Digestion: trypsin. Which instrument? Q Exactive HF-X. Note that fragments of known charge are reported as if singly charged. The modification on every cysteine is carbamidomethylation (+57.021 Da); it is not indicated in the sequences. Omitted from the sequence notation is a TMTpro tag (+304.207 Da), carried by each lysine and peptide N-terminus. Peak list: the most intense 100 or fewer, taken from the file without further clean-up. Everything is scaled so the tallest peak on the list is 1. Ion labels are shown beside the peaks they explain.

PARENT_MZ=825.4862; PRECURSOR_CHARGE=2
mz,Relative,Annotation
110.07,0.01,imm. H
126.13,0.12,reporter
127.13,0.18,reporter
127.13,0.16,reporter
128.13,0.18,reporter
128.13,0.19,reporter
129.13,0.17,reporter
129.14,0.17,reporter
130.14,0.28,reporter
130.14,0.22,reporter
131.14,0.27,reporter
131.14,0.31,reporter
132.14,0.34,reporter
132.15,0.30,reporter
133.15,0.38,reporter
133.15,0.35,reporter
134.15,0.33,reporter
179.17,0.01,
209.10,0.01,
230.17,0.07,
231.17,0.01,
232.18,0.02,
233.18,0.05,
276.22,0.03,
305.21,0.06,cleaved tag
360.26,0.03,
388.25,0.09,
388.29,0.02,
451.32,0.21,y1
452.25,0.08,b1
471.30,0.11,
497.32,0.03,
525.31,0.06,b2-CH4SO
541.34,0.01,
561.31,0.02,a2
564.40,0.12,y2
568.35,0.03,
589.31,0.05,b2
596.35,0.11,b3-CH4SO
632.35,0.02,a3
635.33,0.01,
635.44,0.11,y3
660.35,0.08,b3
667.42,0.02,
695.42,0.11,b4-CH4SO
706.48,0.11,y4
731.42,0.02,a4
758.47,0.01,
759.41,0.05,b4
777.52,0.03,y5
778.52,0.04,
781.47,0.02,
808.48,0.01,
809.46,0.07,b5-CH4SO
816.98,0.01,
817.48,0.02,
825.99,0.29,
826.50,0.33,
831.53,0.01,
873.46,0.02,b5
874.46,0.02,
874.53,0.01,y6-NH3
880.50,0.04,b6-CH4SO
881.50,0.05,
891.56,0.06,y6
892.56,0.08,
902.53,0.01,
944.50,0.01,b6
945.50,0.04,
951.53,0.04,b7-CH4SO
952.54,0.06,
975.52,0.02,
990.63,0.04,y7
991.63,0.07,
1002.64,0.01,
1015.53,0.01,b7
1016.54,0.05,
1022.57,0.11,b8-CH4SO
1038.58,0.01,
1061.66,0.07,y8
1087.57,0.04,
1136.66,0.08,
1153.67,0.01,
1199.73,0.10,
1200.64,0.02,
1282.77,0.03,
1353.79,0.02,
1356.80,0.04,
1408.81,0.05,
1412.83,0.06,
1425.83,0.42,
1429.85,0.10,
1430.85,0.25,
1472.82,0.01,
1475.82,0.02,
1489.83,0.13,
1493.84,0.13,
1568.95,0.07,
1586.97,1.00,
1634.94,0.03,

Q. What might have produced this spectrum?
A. M[Oxidation]HAVNAAALK
Reliability: 99%

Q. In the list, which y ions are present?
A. y1, y2, y3, y4, y5, y6, y7 and y8.

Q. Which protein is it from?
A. Spectrin beta chain, erythrocytic-like (LOC103067093, A0A9F2WA83), residues 305 to 314.